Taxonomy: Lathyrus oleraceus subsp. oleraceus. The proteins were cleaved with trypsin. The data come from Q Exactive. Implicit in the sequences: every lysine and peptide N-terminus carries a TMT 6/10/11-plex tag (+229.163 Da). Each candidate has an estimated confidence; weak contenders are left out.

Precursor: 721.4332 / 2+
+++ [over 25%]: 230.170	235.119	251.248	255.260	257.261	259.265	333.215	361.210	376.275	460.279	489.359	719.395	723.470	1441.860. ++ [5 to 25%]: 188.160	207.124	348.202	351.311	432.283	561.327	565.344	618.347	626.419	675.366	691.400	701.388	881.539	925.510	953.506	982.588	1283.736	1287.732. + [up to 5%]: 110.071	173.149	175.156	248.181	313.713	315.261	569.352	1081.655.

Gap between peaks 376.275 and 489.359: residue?
Difference 113.084, in line with leucine or isoleucine (L/I) (residue mass 113.084).

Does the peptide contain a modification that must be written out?
No reportable modification.

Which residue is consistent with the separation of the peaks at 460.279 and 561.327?
gap=101.048; residue=threonine (T); residue mass=101.048

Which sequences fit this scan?
1. MVTGTPHIK (prob. 99%)

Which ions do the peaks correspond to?
376.275 [y1], 489.359 [y2], 626.419 [y3], 723.470 [y4], 881.539 [y6], 982.588 [y7], 1081.655 [y8], 361.210 [b1], 460.279 [b2], 561.327 [b3], 618.347 [b4], 719.395 [b5], 953.506 [b7], 701.388 [b5-H2O], 333.215 [a1], 432.283 [a2], 691.400 [a5], 925.510 [a7], 1441.860 [precursor], 207.124 [PH-CO internal], 235.119 [PH internal], 348.202 [PHI internal], 110.071 [imm(H)], 230.170 [whole tag]

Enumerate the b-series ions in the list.
b1, b2, b3, b4, b5 and b7.

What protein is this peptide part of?
Seed biotin-containing protein SBP65 (SBP65, Q41060, Pisum sativum), residues 128 to 136; number of other genes with the same peptide: 1.